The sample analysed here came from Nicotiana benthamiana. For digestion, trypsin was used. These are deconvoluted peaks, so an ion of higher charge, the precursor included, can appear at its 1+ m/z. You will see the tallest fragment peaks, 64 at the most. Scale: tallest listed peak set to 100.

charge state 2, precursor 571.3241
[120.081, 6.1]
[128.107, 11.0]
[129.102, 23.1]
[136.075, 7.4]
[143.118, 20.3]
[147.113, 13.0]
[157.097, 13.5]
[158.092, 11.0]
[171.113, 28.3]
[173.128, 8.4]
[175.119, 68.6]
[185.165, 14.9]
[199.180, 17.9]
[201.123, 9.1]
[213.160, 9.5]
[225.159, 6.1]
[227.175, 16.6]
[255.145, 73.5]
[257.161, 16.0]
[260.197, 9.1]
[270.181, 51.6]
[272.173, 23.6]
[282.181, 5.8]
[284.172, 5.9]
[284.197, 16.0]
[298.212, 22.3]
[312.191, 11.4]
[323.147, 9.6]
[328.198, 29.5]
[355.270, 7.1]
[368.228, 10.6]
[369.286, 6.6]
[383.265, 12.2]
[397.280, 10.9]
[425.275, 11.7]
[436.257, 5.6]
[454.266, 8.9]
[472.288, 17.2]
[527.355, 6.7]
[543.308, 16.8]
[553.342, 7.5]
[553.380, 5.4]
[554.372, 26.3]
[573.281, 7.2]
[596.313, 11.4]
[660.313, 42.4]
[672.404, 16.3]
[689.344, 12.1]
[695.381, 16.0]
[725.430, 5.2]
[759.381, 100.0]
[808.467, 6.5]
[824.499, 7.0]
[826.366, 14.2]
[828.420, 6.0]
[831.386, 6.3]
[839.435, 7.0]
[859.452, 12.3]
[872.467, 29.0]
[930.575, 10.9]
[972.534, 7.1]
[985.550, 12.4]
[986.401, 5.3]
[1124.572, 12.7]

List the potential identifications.
- GVLIVSAAM(+15.99)HK (0.99)

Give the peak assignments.
129.10 -> a2, 147.11 -> y1, 157.10 -> b2, 270.18 -> b3, 284.17 -> y2, 355.27 -> a4, 383.27 -> b4, 573.28 -> y5, 596.31 -> y6-CH4SO, 660.31 -> y6, 695.38 -> y7-CH4SO, 759.38 -> y7, 808.47 -> y8-CH4SO, 872.47 -> y8, 985.55 -> y9